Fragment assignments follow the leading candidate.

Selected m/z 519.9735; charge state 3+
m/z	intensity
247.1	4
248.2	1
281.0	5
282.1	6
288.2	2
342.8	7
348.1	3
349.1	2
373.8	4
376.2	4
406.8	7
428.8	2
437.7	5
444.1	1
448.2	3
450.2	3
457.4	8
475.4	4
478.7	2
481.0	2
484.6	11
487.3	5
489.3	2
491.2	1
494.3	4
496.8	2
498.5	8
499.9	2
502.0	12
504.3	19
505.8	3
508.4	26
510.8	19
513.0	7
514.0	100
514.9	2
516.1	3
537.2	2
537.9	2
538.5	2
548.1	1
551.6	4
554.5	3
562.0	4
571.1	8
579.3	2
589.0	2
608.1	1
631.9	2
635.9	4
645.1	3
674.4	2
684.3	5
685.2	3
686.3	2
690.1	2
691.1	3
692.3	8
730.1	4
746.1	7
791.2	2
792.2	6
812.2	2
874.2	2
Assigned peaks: 516.1 [y4]; 645.1 [y5 +E]; 746.1 [y6 +T]; 437.7 [y7^2+ +Q]; 494.3 [y8^2+ +I]; 571.1 [b3 +(tmt)-EVI]; 684.3 [b4 +I]; 692.3 [b10^2+]; 514.0 [precursor-H2O^3+]
ID: (tmt)-EVIIQTEDIIR
P(correct): 0.99
Modified residues: a TMT 6/10/11-plex tag on the N-terminus; Precursor error: +0.6 ppm; Cleavages seen: 6 of 10; Species: Mus musculus; Neutral mass: 1556.899 Da; Order not fixed by the main ion series: E1-I3, D8-I10

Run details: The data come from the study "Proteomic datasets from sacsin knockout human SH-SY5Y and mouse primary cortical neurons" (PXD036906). Origin (species): Mus musculus. The digesting enzyme was trypsin. Peptide fragmentation: CID. Expect fragment mass errors of up to 0.5 m/z.